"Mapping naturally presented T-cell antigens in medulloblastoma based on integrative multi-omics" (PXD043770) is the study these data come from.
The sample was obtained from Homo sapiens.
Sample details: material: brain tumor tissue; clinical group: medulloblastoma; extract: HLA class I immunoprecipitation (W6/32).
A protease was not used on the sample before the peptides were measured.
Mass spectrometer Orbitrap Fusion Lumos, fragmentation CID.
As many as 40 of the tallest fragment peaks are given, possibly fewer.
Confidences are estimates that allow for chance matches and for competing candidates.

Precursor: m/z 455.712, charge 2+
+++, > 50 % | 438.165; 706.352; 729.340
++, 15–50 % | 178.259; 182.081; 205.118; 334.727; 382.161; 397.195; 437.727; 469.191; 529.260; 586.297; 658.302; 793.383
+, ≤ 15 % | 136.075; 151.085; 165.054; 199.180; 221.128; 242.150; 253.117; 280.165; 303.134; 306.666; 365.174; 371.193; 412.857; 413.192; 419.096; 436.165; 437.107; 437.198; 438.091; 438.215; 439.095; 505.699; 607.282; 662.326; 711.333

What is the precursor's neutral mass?
Applying (m/z − 1.00728) × 2 yields 909.409 Da.

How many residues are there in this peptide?
Its length is 8 residues.

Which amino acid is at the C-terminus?
Tyrosine, i.e. Y.

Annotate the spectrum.
y1 +Y 182.08; y2 +A 253.12; y3 +E 382.16; y4 +S 469.19; b2 +LQ 242.15; b3 +E 371.19; b5 +AS 529.26; b6 +E 658.30; b7 +A 729.34; b7-H2O 711.33; immonium Y 136.08

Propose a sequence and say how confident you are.
LQEASEAY
Confidence in the match: secure

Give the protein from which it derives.
Histone H3.3 (H3-3A, P84243), residues 93 to 100; the same sequence is also encoded elsewhere (other genes: 4).